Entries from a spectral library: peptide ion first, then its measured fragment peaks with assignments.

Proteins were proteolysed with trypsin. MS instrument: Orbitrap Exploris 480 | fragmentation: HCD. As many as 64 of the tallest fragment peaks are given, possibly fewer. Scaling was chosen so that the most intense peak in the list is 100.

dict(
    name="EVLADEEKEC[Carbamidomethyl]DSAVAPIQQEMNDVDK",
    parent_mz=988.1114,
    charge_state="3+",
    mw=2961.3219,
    mass_to_charge=[109.840, 129.102, 147.113, 183.149, 201.123, 211.143, 229.118, 257.123, 262.139, 300.154, 324.191, 339.203, 342.201, 361.209, 395.229, 413.237, 544.738, 590.278, 616.239, 650.294, 658.810, 660.291, 694.320, 695.314, 703.290, 720.798, 721.314, 724.813, 729.328, 729.803, 738.812, 762.428, 786.350, 850.357, 860.918, 861.388, 956.419, 956.998, 961.392, 970.504, 971.472, 978.417, 979.440, 979.982, 980.463, 1043.483, 1064.383, 1089.457, 1106.477, 1170.505, 1219.564, 1234.483, 1299.598, 1300.571, 1316.614, 1319.587, 1380.663, 1387.651, 1458.620, 1476.617, 1486.713, 1575.693, 1646.728, 1720.832],
    i=[12, 8, 7, 15, 22, 7, 25, 5, 11, 5, 10, 10, 12, 5, 5, 5, 6, 8, 12, 7, 66, 7, 37, 9, 15, 5, 13, 5, 4, 17, 14, 6, 5, 13, 9, 6, 7, 6, 7, 6, 8, 17, 9, 18, 8, 5, 6, 12, 20, 5, 8, 6, 7, 5, 100, 7, 14, 31, 6, 12, 5, 7, 14, 6],
    annotation=["", "y1-H2O", "y1", "int PI-CO", "a2", "int PI", "b2", "int QQ", "y2", "int LAD", "b3-H2O", "int PIQ", "b3", "y3", "b4-H2O", "b4", "y9-H2O++", "y5", "", "y11-NH3++", "y11++", "", "y12++", "", "b12++", "", "y6", "", "", "b13-H2O++", "b13++", "", "b7", "y7", "", "", "", "", "y8-NH3", "", "", "y8", "", "", "", "b9", "", "y9-NH3", "y9", "", "y10", "", "y11-NH3", "", "y11", "", "", "y12", "b13-H2O", "b13", "y13", "b14", "b15", ""]
)
Confidence: 99%

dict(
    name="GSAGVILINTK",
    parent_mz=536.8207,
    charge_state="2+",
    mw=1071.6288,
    mass_to_charge=[102.055, 104.053, 110.071, 115.086, 120.081, 129.066, 129.102, 130.050, 130.086, 136.076, 143.081, 145.061, 147.113, 159.092, 175.071, 175.120, 185.165, 198.087, 199.180, 200.139, 203.066, 207.112, 216.098, 217.080, 227.175, 228.134, 231.097, 245.075, 248.161, 255.109, 258.144, 260.197, 261.155, 272.171, 273.119, 276.157, 335.193, 344.193, 354.173, 362.202, 372.188, 386.203, 439.216, 447.230, 448.282, 475.287, 479.270, 560.317, 561.366, 588.371, 617.357, 628.310, 660.430, 701.455, 723.366, 728.378, 729.382, 745.413, 791.368, 800.527, 816.466, 857.548, 870.439, 931.545],
    i=[15, 10, 10, 38, 100, 12, 74, 11, 24, 36, 29, 15, 48, 9, 29, 23, 15, 29, 20, 9, 12, 10, 11, 14, 14, 20, 11, 19, 11, 10, 11, 10, 16, 11, 26, 11, 13, 23, 11, 28, 13, 9, 16, 11, 12, 28, 17, 22, 13, 43, 10, 10, 38, 80, 46, 12, 17, 21, 10, 11, 19, 32, 28, 28],
    annotation=["", "", "", "", "", "", "y1-H2O", "", "y1-NH3", "", "", "b2", "y1", "", "", "", "", "b3-H2O", "", "", "", "", "b3", "", "", "int AGV", "", "", "y2", "b4-H2O", "", "", "", "", "b4", "", "", "y3-H2O", "b5-H2O", "y3", "b5", "", "", "", "", "y4", "", "", "", "y5", "", "", "", "y6", "", "", "", "", "", "y7", "", "y8", "", ""]
)
Confidence: 99%

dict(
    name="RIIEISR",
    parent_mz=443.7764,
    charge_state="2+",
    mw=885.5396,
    mass_to_charge=[110.071, 112.086, 115.086, 116.070, 120.081, 129.102, 130.061, 130.086, 133.043, 133.060, 136.075, 147.113, 149.045, 157.109, 158.092, 175.119, 183.149, 197.128, 199.181, 211.145, 221.083, 225.172, 239.095, 241.119, 245.124, 255.116, 301.131, 354.155, 362.664, 372.165, 375.235, 383.167, 387.227, 387.722, 394.720, 400.161, 414.251, 426.255, 434.772, 435.264, 454.187, 454.521, 454.854, 478.204, 495.293, 504.277, 509.222, 512.320, 516.314, 597.408, 617.362, 625.403, 645.356, 657.357, 658.356, 659.370, 677.389, 681.283, 684.439, 694.430, 712.434, 730.444, 774.440, 827.499],
    i=[75, 16, 8, 6, 6, 78, 6, 20, 5, 5, 27, 21, 5, 13, 15, 49, 14, 5, 5, 9, 11, 8, 8, 15, 15, 7, 7, 7, 5, 5, 17, 6, 10, 18, 6, 6, 10, 6, 22, 100, 5, 20, 11, 5, 5, 7, 7, 31, 5, 5, 23, 17, 27, 5, 8, 6, 7, 6, 7, 5, 16, 33, 10, 18],
    annotation=["", "immonium R-NH3", "", "", "", "", "", "", "", "", "", "", "", "y1-H2O", "y1-NH3", "y1", "", "", "", "", "", "", "", "", "y2-NH3", "", "", "", "", "", "y3", "", "", "", "", "", "", "", "precursor-H2O++", "precursor-NH3++", "", "", "", "", "b4-NH3", "y4", "", "b4", "", "a5", "y5", "b5", "", "", "", "", "", "", "a6", "b6-H2O", "b6", "y6", "", ""]
)
Confidence: 99%

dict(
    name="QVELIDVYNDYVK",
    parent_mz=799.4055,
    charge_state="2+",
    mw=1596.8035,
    mass_to_charge=[101.071, 102.055, 120.081, 129.102, 130.086, 136.075, 147.112, 173.128, 175.119, 182.128, 183.113, 185.164, 193.097, 200.139, 201.123, 210.124, 211.107, 213.159, 221.091, 228.134, 244.164, 284.196, 314.172, 339.166, 340.150, 357.175, 385.207, 401.203, 452.251, 453.234, 470.264, 588.336, 638.314, 687.408, 762.454, 763.460, 784.495, 789.985, 790.403, 801.376, 818.450, 833.489, 834.490, 889.482, 897.583, 900.446, 932.557, 933.559, 970.424, 974.512, 1003.524, 1013.493, 1015.472, 1083.657, 1096.631, 1128.555, 1201.639, 1210.668, 1211.656, 1214.673, 1241.643, 1370.682, 1396.745, 1400.739],
    i=[25, 23, 15, 45, 13, 22, 31, 35, 16, 14, 33, 28, 11, 79, 34, 14, 20, 28, 15, 48, 28, 31, 16, 21, 33, 28, 13, 13, 14, 27, 11, 15, 12, 18, 16, 17, 45, 18, 62, 35, 22, 22, 32, 15, 14, 26, 15, 27, 15, 27, 27, 13, 100, 34, 17, 53, 33, 31, 15, 19, 28, 47, 14, 11],
    annotation=["a1", "immonium E", "", "y1-H2O", "y1-NH3", "immonium Y", "y1", "", "", "", "", "", "", "a2", "", "b2-H2O", "b2-NH3", "", "", "b2", "", "", "", "b3-H2O", "b3-NH3", "b3", "", "", "b4-H2O", "b4-NH3", "b4", "", "y5", "", "", "", "", "", "precursor-H2O++", "y6", "", "", "", "", "", "y7", "", "", "", "", "", "", "y8", "", "", "y9", "", "", "", "", "y10", "y11", "", ""]
)
Confidence: 99%